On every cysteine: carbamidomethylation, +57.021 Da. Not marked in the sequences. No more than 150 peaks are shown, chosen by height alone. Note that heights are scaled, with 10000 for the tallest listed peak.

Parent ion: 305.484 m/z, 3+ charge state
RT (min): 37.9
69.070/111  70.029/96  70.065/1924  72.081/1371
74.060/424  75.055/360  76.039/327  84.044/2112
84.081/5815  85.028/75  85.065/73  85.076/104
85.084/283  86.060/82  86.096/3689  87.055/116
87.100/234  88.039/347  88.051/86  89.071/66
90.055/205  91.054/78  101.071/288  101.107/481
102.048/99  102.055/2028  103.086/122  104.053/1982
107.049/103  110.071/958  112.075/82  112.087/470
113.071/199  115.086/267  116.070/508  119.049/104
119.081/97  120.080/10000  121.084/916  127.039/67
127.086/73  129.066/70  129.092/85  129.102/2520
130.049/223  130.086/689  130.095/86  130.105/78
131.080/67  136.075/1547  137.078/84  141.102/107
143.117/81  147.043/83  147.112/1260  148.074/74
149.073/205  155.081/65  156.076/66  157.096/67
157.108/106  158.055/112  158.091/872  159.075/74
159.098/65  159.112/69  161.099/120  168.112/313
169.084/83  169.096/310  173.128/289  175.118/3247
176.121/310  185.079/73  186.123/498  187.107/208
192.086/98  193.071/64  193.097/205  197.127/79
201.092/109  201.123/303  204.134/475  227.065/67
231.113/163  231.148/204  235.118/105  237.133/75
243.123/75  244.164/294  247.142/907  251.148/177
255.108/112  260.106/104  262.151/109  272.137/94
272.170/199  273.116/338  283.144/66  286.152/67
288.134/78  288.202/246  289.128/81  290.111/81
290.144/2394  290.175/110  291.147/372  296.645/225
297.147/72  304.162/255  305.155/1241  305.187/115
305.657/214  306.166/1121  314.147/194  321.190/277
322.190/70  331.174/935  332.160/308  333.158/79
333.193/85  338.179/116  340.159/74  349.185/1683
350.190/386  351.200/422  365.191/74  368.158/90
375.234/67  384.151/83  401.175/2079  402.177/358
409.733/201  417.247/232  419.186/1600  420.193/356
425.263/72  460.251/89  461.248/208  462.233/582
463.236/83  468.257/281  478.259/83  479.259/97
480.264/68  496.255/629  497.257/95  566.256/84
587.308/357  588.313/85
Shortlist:
1) KGYFEDR [0.99]
PTMs: none
Chemical formula: C41H59N11O13
Calculated mass: 913.4294 Da
Share of listed intensity explained: 56%
Cleavages seen: 5 of 6
Precursor neutral mass: 913.430 Da
Matched peaks:
* 120.080 = Imm-F
* 84.081 = Imm-K-NH3
* 175.118 = y1
* 290.144 = y2
* 84.044 = Imm-E-H2O
* 401.175 = y3-H2O
* 102.055 = Imm-E
* 349.185 = b3
* 419.186 = y3
* 136.075 = Imm-Y
* 331.174 = b3-H2O
* 121.084 = Imm-F+i
* 158.091 = y1-NH3
* 496.255 = b4
* 186.123 = b2
* 101.107 = a1
* 112.087 = Imm-R-NH3
* 350.190 = b3+i
* 291.147 = y2+i
* 402.177 = y3-H2O+i
* 420.193 = y3+i
* 88.039 = Imm-D
* 273.116 = y2-NH3
* 168.112 = b2-H2O
* 176.121 = y1+i
* 169.096 = b2-NH3
* 332.160 = b3-NH3
* 468.257 = a4
* 321.190 = a3
* 201.092 = y3-H2O(2+)
* 157.108 = y1-H2O
* 497.257 = b4+i
* 272.137 = y2-H2O
* 368.158 = internal-GYF
* 566.256 = y4
* 137.078 = Imm-Y+i
* 322.190 = a3+i

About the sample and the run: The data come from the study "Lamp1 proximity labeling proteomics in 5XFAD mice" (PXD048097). Origin (species): Mus musculus. Sample details: treatment: proximity labeling with Lamp1 bait. Protease used: trypsin. Peptides were fragmented with HCD and the spectra were recorded on Q Exactive.